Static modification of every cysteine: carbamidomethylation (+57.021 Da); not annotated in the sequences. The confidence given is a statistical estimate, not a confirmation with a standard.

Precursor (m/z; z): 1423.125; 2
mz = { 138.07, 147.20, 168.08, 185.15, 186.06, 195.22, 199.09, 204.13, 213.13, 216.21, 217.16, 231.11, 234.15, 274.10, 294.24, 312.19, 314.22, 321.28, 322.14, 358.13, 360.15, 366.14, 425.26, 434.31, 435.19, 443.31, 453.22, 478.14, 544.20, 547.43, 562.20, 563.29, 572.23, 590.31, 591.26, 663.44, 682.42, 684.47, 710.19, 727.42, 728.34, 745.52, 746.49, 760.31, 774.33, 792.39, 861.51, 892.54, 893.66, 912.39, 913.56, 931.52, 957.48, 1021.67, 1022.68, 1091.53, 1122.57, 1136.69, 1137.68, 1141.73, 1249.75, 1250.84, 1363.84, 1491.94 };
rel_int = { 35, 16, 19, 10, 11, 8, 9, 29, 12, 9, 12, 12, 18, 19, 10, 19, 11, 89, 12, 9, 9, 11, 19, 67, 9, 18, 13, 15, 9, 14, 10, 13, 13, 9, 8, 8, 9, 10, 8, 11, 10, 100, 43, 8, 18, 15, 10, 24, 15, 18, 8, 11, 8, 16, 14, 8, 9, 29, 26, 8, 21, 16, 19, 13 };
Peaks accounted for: 147.20 = y1 +K, 234.15 = y2 +S, 321.28 = y3 +S, 434.31 = y4 +I, 547.43 = y5 +L, 745.52 = y7 +PT, 892.54 = y8 +F, 1021.67 = y9 +E, 1136.69 = y10 +D, 1249.75 = y11 +I, 1491.94 = y13 +EI, 231.11 = b2 +ET, 360.15 = b3 +E, 216.21 = y2-H2O, 217.16 = y2-NH3, 213.13 = b2-H2O, 443.31 = b4-H2O, 590.31 = b5-H2O, 792.39 = b7-H2O, 435.19 = y4 iso1, 746.49 = y7 iso1, 893.66 = y8 iso1, 1137.68 = y10 iso1, 1250.84 = y11 iso1
Rank 1: ETETFSDS(ph)S(ph)PIEIIDEFPTLISSK
How sure: low, 50%
Competing matches: ETETFS(ph)DSS(ph)PIEIIDEFPTLISSK (very low, 30%); ETET(ph)FSDSS(ph)PIEIIDEFPTLISSK (very low, 10%); ETETFS(ph)DS(ph)SPIEIIDEFPTLISSK (very low, 5%)
Localization is not certain.
Species: Homo sapiens

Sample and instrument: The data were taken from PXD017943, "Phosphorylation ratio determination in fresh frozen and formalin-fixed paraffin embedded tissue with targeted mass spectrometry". Species of origin: Homo sapiens. Experimental condition: material: fresh frozen brain tissue; clinical group: glioblastoma multiforme. What were the spectra measured on? Orbitrap Fusion Lumos. The fragment scans are low resolution (about ±0.5 m/z).